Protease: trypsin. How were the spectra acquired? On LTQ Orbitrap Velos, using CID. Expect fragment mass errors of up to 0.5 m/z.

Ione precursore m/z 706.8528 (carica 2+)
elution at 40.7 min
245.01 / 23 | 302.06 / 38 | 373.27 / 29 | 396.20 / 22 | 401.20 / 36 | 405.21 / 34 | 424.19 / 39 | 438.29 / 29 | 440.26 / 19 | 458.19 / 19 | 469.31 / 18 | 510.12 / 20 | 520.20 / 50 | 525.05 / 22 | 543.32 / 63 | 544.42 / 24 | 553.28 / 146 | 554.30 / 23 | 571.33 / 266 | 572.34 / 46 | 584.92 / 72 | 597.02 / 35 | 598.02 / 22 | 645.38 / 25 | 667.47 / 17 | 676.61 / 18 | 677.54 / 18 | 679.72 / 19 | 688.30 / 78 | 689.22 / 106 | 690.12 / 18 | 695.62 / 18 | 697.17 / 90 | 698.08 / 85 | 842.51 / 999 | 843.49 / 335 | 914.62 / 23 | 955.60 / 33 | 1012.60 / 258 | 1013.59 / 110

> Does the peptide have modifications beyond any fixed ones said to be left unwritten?
Nope.

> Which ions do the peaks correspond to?
245.01 (b2); 302.06 (b3); 401.20 (b4); 440.26 (b5-H2O); 458.19 (b5); 543.32 (a6); 553.28 (b6-H2O); 571.33 (b6); 572.34 (b6 13C); 584.92 (y11²⁺); 842.51 (y7); 843.49 (y7 13C); 955.60 (y8); 1012.60 (y9); 1013.59 (y9 13C)

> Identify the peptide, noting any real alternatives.
- DEGVGIPQEEIAR [99%]